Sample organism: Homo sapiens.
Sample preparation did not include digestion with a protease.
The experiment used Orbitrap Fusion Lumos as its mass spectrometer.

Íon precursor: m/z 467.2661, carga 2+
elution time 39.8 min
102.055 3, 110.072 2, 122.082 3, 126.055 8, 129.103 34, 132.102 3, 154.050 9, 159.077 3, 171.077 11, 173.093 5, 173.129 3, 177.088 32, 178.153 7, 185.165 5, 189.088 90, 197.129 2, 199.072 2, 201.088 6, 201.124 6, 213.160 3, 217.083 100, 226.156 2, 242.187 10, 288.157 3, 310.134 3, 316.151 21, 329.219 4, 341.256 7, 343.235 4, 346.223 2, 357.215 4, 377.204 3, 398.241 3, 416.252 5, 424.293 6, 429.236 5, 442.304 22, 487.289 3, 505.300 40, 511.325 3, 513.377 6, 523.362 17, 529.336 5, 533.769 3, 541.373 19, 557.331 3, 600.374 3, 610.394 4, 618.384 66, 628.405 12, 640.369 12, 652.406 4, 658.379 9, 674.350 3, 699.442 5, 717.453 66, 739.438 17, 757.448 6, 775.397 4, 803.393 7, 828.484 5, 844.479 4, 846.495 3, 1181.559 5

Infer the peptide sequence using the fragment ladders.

Precursor m/z 467.2661, charge 2+, neutral mass 932.518 Da.

y series from the C-terminal end, starting value H2O + H+ (19.018):
y2 177.088: +158.070 = a gap that may be A + S, or G + T (this step gives no order)
y4 377.204: +200.116 = a gap that may be L/I + S, or T + V (this step gives no order)
y5 505.300: +128.096 = K
y6 618.384: +113.084 = L/I
y7 717.453: +99.069 = V
y8 846.495: +129.042 = E
What is left from the last y ion to MH+: 87.03 = S

In the b series, reading runs from the N-terminus and begins at a proton (1.007):
b2 217.083: +216.076 = a gap that may be C + L/I, or D + T, or E + S (this step gives no order)
b3 316.151: +99.068 = V
b4 429.236: +113.085 = L/I
b5 557.331: +128.095 = K
b6 658.379: +101.048 = T
b7 757.448: +99.069 = V
b8 844.479: +87.031 = S
The gap from the last b ion to the whole peptide (MH+, less water) is 71.04, which corresponds to A

With a calculated mass of 932.518 Da, SEVLKTVSA is the matched peptide. The masses do not tell L from I, so that choice is not read from the ladders.

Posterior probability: 99%
Marked peaks:
- y2, 177.088
- y4, 377.204
- y5, 505.300
- y6, 618.384
- y7, 717.453
- y8, 846.495
- b2, 217.083
- b3, 316.151
- b4, 429.236
- b5, 557.331
- b6, 658.379
- b7, 757.448
- b8, 844.479
- y2-H2O, 159.077
- y5-H2O, 487.289
- y6-H2O, 600.374
- y7-H2O, 699.442
- y8-H2O, 828.484
- b2-H2O, 199.072
- b6-H2O, 640.369
- b7-H2O, 739.438
- a2, 189.088
- a3, 288.157
- a5, 529.336
- int TV-CO, 173.129
- int VL-CO, 185.165
- int TV, 201.124
- int VL, 213.160
- int LK, 242.187
- int KTV, 329.219
- int VLK, 341.256
- int LKT, 343.235
- int KTVS, 416.252
- int VLKT, 442.304
- imm(E), 102.055